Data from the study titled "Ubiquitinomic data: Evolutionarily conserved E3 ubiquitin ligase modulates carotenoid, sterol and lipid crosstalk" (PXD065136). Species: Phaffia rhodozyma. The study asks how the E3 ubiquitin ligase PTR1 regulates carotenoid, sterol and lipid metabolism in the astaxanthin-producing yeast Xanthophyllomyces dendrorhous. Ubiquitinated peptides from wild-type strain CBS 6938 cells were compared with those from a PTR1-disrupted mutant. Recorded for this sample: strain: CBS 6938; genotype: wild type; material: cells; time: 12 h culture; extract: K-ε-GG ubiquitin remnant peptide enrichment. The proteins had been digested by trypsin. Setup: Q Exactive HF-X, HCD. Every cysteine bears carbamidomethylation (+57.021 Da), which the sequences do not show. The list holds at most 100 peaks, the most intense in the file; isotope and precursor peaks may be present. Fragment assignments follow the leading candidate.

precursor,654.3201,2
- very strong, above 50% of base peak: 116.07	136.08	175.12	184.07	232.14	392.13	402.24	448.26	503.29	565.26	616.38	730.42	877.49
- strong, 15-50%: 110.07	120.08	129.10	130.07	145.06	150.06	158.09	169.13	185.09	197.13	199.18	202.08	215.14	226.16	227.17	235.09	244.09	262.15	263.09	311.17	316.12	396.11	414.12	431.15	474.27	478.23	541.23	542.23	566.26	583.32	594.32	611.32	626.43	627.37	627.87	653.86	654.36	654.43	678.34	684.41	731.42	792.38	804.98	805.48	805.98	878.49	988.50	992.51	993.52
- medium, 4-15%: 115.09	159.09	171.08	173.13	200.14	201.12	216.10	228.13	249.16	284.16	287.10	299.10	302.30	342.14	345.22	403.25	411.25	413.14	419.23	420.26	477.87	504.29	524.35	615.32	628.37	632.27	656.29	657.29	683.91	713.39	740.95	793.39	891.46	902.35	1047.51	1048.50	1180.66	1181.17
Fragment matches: y5 = 503.29 | y7 = 730.42 | b3-H2O = 184.07 | y4 = 402.24 | y8 = 877.49 | y6 = 616.38 | y2 = 232.14 | y1 = 175.12 | F immonium = 120.08 | y9 = 992.51 | y8 isotope = 878.49 | b2 = 145.06 | y7 isotope = 731.42 | b5-NH3 = 414.12 | y9 isotope = 993.52 | b3 = 202.08 | b5 = 431.15 | b4 = 316.12 | y1-NH3 = 158.09 | y5 isotope = 504.29 | b5-H2O = 413.14 | y4 isotope = 403.25 | b4-NH3 = 299.10 | internal-GLG = 228.13 | y3 = 345.22 | internal-GND = 287.10
Hits:
1. SGGNDFNLTGLGR, 0.99
PTMs: none
Formula: C54H86N18O20
Calculated monoisotopic mass: 1306.6266 Da
Precursor error: -0.7 ppm
Explained intensity: 34%
Bond coverage: 11 of 12
Protein: Vacuolar atp synthase subunit d (A0A0F7SPA5)
Taxon: Phaffia rhodozyma
Precursor neutral mass: 1306.626 Da
Residues the ladder does not order: S1-G2